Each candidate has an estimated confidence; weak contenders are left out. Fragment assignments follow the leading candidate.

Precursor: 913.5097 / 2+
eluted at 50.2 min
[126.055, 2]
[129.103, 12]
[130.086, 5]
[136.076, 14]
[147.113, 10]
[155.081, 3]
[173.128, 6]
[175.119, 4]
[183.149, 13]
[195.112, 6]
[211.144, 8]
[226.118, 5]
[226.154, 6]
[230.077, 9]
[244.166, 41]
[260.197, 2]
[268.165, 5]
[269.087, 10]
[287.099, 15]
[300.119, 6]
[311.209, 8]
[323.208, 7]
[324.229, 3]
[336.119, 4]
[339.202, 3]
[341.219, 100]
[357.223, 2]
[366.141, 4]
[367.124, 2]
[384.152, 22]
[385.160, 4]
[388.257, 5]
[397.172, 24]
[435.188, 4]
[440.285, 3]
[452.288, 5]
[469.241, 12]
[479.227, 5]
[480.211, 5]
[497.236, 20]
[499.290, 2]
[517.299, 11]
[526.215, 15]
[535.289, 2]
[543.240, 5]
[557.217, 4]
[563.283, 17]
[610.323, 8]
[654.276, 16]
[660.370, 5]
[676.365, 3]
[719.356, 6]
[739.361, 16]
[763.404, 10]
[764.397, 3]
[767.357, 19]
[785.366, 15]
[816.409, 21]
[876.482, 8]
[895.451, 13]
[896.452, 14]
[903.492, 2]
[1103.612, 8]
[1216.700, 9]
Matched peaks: 147.113 -> y1; 244.166 -> y2; 341.219 -> y3; 440.285 -> y4; 660.370 -> y6; 903.492 -> y8; 1103.612 -> y10; 1216.700 -> y11; 230.077 -> b2; 287.099 -> b3; 384.152 -> b4; 497.236 -> b5; 610.323 -> b6; 129.103 -> y1-H2O; 130.086 -> y1-NH3; 226.154 -> y2-H2O; 323.208 -> y3-H2O; 269.087 -> b3-H2O; 366.141 -> b4-H2O; 479.227 -> b5-H2O; 469.241 -> a5; 155.081 -> internal GP; 183.149 -> internal PL-CO; 195.112 -> internal PP; 211.144 -> internal PL; 226.118 -> internal AGP; 268.165 -> internal GPL; 324.229 -> internal PLL; 336.119 -> internal DGY; 339.202 -> internal AGPL; 435.188 -> internal DGYV; 136.076 -> Imm-Y
Putative peptide: (carb)-DAGPLLISLKDGYVPPK
P(correct): 0.99
Share of listed intensity explained: 58%; Source protein: Coronin-1A (CORO1A, P31146); Observed mass: 1825.005 Da; Stretches of unproven order: D1-A2, S8-L9, K10-D11, G12-Y13

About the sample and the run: The sample originates from Homo sapiens. Recorded for this sample: material: lung tissue; clinical group: lung squamous cell carcinoma tumor; method: label-free LC-MS/MS, Q Exactive, basic reversed-phase fractionation; fraction: bRPLC fraction 04. Proteolysis was carried out with trypsin. Method used for fragmentation: HCD.